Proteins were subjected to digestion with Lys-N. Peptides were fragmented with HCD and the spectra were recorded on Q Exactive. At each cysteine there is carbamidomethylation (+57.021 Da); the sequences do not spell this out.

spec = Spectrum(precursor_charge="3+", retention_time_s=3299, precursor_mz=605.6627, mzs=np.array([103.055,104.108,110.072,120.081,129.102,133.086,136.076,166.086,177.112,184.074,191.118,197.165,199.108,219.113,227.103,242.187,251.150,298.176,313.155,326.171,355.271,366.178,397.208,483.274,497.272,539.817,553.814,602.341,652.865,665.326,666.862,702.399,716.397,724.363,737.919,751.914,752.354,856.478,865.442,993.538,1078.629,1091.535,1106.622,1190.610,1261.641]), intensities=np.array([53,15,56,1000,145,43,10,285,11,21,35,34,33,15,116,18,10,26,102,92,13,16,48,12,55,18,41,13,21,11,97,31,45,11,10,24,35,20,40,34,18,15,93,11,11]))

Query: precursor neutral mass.
Result 1813.966 Da; calc: (m/z − 1.00728) × 3.

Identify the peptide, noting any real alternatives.
KILSGELDHLPEVAFF 99%

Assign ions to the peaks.
110.072: imm(H), 120.081: imm(F), 166.086: y1, 191.118: internal-AF-CO, 199.108: internal-PE-CO, 219.113: internal-AF, 227.103: internal-PE, 242.187: b2, 251.150: internal-HL, 313.155: y2, 326.171: internal-PEV, 355.271: b3, 366.178: internal-LDH, 397.208: internal-PEVA, 497.272: b9^2+, 553.814: b10^2+, 602.341: b11^2+, 666.862: b12^2+, 716.397: b13^2+, 751.914: b14^2+, 856.478: b8, 993.538: b9, 1078.629: a10, 1106.622: b10